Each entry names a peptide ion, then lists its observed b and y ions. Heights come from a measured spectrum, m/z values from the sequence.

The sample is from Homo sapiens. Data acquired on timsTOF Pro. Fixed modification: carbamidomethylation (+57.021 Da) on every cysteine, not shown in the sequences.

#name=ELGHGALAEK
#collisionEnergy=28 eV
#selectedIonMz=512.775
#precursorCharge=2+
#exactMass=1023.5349
peak	m/z (Th)	int	assignment
1	243.134	14	b2
2	276.155	76	y2
3	347.193	44	y3
4	460.277	52	y4
5	494.236	44	b5
6	531.314	41	y5
7	565.273	50	b6
8	588.335	51	y6
9	678.357	43	b7
10	725.394	75	y7
11	749.394	100	b8
12	782.416	69	y8
13	878.437	79	b9
14	895.500	52	y9

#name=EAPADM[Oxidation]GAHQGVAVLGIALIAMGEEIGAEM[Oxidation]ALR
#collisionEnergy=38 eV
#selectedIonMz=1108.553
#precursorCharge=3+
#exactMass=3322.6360
peak	m/z (Th)	int	assignment
1	484.204	15	b5
2	635.318	34	y5
3	763.377	32	y7
4	876.461	48	y8
5	909.464	58	b19^2
6	966.006	30	b20^2
7	1067.045	100	b22^2
8	1160.077	60	b24^2
9	1322.608	24	y12

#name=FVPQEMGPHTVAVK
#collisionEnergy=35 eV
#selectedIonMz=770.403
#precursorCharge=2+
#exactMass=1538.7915
peak	m/z (Th)	int	assignment
1	247.144	86	b2
2	317.218	74	y3
3	472.255	19	b4
4	517.334	72	y5
5	601.298	95	b5
6	654.393	43	y6
7	732.339	34	b6
8	751.446	34	y7
9	789.360	28	b7
10	808.468	25	y8
11	939.508	64	y9
12	1023.472	58	b9
13	1068.551	35	y10
14	1196.609	42	y11
15	1293.662	62	y12
16	1294.625	100	b12

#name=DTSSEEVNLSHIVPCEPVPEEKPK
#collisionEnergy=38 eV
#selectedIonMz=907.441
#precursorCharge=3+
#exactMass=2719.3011
peak	m/z (Th)	int	assignment
1	217.082	56	b2
2	391.146	100	b4
3	501.303	14	y4
4	600.262	10	b11^2
5	649.231	48	b6
6	655.326	65	y11^2
7	656.804	15	b12^2
8	706.339	35	b13^2
9	727.398	45	y6
10	748.300	16	b7
11	899.402	45	b16^2
12	923.520	19	y8
13	987.012	33	y17^2
14	1036.546	24	y18^2
15	1165.589	22	y20^2
16	1252.620	4	y22^2
17	1309.646	12	y11
18	1312.602	24	b12
19	1408.714	5	y12
20	1411.670	17	b13
21	1508.723	5	b14

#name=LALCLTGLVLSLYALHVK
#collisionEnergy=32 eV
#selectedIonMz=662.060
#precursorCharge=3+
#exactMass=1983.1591
peak	m/z (Th)	int	assignment
1	465.774	100	y8^2
2	567.361	83	y5
3	571.327	65	b5
4	930.541	24	y8
5	1413.846	94	y13

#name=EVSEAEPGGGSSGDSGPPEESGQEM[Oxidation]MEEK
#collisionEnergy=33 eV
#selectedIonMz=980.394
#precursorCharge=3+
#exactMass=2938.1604
peak	m/z (Th)	int	assignment
1	645.273	31	b6
2	797.324	67	y14^2
3	856.368	50	b9
4	913.390	33	b10
5	997.396	95	y8
6	1213.471	100	y10

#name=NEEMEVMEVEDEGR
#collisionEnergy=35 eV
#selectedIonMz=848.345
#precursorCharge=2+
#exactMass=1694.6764
peak	m/z (Th)	int	assignment
1	232.140	64	y2
2	244.093	100	b2
3	504.176	45	b4
4	833.364	24	y7
5	1452.598	35	y12

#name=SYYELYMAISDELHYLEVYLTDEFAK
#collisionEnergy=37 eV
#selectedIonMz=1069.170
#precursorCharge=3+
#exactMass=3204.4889
peak	m/z (Th)	int	assignment
1	414.166	65	b3
2	543.209	56	b4
3	609.288	28	y5
4	656.293	95	b5
5	710.336	19	y6
6	814.404	32	y13^2
7	819.356	64	b6
8	823.420	13	y7
9	935.467	36	y15^2
10	950.396	25	b7
11	986.483	61	y8
12	992.981	100	y16^2
13	996.458	95	b16^2
14	1036.497	39	y17^2
15	1060.980	49	b17^2
16	1085.551	11	y9
17	1093.039	56	y18^2
18	1128.557	32	y19^2
19	1192.046	42	b19^2
20	1194.077	32	y20^2
21	1214.594	28	y10
22	1275.609	47	y21^2
23	1396.672	38	y23^2

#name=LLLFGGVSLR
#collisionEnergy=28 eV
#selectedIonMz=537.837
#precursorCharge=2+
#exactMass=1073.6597
peak	m/z (Th)	int	assignment
1	288.203	100	y2
2	487.328	39	b4
3	588.346	98	y6
4	601.371	97	b6
5	735.415	69	y7
6	848.499	46	y8
7	961.583	95	y9

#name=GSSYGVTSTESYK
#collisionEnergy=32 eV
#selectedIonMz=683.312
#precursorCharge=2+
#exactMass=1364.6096
peak	m/z (Th)	int	assignment
1	232.093	48	b3
2	395.156	39	b4
3	397.208	23	y3
4	452.178	35	b5
5	526.251	41	y4
6	551.246	32	b6
7	627.298	30	y5
8	652.294	4	b7
9	714.330	24	y6
10	739.326	45	b8
11	815.378	79	y7
12	914.447	55	y8
13	971.468	100	y9
14	1134.531	10	y10

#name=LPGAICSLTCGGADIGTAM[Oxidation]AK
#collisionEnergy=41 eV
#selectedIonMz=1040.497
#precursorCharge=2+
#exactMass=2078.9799
peak	m/z (Th)	int	assignment
1	339.203	100	b4
2	365.185	48	y3
3	436.222	63	y4
4	452.287	72	b5
5	594.292	84	y6
6	699.349	44	b7
7	707.376	34	y7
8	812.433	66	b8
9	822.403	6	y8
10	913.481	39	b9
11	950.461	36	y10
12	1073.512	44	b10
13	1373.619	14	b14

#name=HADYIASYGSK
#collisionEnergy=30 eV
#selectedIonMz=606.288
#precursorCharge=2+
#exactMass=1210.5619
peak	m/z (Th)	int	assignment
1	209.103	47	b2
2	234.145	29	y2
3	291.166	100	y3
4	324.130	39	b3
5	454.230	42	y4
6	487.194	24	b4
7	541.262	41	y5
8	600.278	17	b5
9	612.299	61	y6
10	671.315	36	b6
11	725.383	41	y7
12	758.347	20	b7
13	888.446	25	y8
14	921.410	26	b8
15	978.432	29	b9
16	1003.473	34	y9
17	1065.464	9	b10
18	1074.510	31	y10

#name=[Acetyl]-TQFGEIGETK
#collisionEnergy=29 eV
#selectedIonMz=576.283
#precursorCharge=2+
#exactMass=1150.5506
peak	m/z (Th)	int	assignment
1	248.160	100	y2
2	476.214	59	b4
3	547.309	51	y5
4	605.257	79	b5
5	676.351	64	y6
6	904.405	32	b8

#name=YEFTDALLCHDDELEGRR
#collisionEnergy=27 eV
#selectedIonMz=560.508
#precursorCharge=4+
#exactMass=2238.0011
peak	m/z (Th)	int	assignment
1	194.624	64	y3^2
2	293.113	100	b2
3	380.209	46	y6^2
4	630.368	8	y5
5	643.781	69	y10^2
6	700.323	15	y11^2
7	756.865	30	y12^2
8	792.383	45	y13^2
9	805.327	21	b13^2
10	849.897	62	y14^2
11	900.421	37	y15^2
12	926.391	12	b15^2